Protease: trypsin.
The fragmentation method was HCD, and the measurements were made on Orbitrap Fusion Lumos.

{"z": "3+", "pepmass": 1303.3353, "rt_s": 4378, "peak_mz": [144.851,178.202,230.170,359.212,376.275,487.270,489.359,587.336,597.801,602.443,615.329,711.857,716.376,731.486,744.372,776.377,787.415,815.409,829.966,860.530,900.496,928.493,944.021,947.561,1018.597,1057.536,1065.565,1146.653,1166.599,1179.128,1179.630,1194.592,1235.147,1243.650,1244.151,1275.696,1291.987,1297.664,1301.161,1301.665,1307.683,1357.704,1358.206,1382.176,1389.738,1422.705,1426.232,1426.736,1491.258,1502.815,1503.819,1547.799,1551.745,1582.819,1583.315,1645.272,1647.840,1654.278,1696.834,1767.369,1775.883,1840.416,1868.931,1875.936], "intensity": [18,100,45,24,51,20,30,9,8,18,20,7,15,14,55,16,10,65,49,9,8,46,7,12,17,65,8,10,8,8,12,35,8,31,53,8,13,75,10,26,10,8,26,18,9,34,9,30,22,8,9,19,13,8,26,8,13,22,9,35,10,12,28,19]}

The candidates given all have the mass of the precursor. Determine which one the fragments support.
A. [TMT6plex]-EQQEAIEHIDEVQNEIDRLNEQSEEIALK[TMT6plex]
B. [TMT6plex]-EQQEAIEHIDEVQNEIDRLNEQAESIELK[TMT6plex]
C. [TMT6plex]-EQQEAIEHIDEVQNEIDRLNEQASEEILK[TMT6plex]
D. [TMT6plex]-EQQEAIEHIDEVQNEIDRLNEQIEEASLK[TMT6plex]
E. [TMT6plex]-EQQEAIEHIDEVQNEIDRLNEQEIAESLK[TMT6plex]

C, i.e. [TMT6plex]-EQQEAIEHIDEVQNEIDRLNEQASEEILK[TMT6plex]. Count of matched b and y ions: 30 for A, 32 for B, 34 for C, 30 for D and 30 for E.

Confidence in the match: 99%
Annotation:
ion	m/z
precursor-NH3^3	1297.664
b7	1057.536
b5	815.409
b4	744.372
y19^2 isotope	1244.151
y1	376.275
y12^2	829.966
b6	928.493
tag ion	230.170
b8	1194.592
b10	1422.705
y19^2	1243.650
y2	489.359
y25^2 isotope	1583.315
y21^2 isotope	1358.206
y20^2 isotope	1301.665
b1	359.212
b3	615.329
b2	487.270
y3	602.443
y7	1018.597
b11^2	776.377
a4	716.376
y4	731.486
b11	1551.745
y18^2 isotope	1179.630
y6	947.561
b9	1307.683
y20^2	1301.161
a5	787.415
y8	1146.653
y10	1389.738
y5	860.530
y22^2	1426.232
a3	587.336
y11 isotope	1503.819
y21^2	1357.704
b8^2	597.801
y16^2	1065.565
a6	900.496
y25^2	1582.819
y11	1502.815
a8	1166.599
b26-NH3^2	1645.272
y9	1275.696
y18^2	1179.128
y14^2	944.021
b10^2	711.857